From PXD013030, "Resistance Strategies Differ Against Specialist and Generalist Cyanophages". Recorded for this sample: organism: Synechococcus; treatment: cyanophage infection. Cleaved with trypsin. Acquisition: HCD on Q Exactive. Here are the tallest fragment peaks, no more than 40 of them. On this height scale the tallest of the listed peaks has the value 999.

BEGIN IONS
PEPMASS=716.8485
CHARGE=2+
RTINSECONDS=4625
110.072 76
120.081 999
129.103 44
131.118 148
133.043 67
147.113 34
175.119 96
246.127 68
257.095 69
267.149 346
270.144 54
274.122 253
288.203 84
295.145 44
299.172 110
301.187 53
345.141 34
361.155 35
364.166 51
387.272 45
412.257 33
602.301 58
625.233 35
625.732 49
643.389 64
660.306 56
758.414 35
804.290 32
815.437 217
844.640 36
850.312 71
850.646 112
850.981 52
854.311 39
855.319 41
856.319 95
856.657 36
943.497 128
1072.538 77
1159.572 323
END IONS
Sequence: LC(cam)SEQGDQQVLR (99%)
PTMs: carbamidomethylation on C2 | Molecular formula: C57H97N19O22S | Intensity explained: 37% | Cleavages seen: 10 of 11 | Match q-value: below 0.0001 | Precursor neutral mass: 1431.682 Da | Order not fixed by the main ion series: none
Annotated peaks: 133.043 imm(C(cam)), 175.119 y1, 246.127 a2, 274.122 b2, 288.203 y2, 345.141 int SEQ, 361.155 b3, 387.272 y3, 643.389 y5, 660.306 y11^2+, 758.414 y6, 815.437 y7, 943.497 y8, 1072.538 y9, 1159.572 y10